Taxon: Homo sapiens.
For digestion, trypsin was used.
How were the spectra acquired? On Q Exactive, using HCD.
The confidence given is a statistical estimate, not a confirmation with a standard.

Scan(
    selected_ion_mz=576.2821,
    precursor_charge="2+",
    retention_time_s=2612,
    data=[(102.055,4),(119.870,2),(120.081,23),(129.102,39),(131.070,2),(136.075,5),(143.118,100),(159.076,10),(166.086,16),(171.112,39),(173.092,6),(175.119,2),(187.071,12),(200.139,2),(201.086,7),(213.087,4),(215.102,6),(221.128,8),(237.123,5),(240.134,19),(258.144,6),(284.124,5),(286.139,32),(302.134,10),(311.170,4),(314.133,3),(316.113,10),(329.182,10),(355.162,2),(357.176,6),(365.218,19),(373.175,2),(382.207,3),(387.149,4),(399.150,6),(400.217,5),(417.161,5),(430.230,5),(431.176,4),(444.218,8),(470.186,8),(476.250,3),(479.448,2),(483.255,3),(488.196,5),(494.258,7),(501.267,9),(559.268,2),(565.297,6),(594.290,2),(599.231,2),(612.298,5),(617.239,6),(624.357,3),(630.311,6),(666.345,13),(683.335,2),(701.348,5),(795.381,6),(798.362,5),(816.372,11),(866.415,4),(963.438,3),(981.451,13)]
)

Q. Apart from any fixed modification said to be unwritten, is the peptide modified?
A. No modification to report.

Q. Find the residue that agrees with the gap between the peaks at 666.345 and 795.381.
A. The gap amounts to 129.036; the matching residue is glutamate (E) at residue mass 129.043.

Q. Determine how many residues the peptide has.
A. The peptide is 11 residues long.

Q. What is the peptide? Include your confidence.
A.
* AVDAETAEKAF (very high)

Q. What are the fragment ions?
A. y1 166.086, y2 237.123, y3 365.218, y4 494.258, y5 565.297, y6 666.345, y7 795.381, y9 981.451, b2 171.112, b3 286.139, b4 357.176, y4-H2O 476.250, y9-H2O 963.438, a2 143.118, a3 258.144, a4 329.182, int DA-CO 159.076, int TA 173.092, int DA 187.071, int KA 200.139, int AE 201.086, int VD 215.102, int AET-H2O 284.124, int AET 302.134, int DAE 316.113, int AEKA 400.217, int DAET 417.161, int TAEK 430.230, int ETAE 431.176, immonium E 102.055, immonium F 120.081

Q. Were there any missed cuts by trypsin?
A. Total missed: 1 (after K9).

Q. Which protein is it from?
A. Immunoglobulin G-binding protein G (spg, P06654, Streptococcus sp.), residues 316 to 326.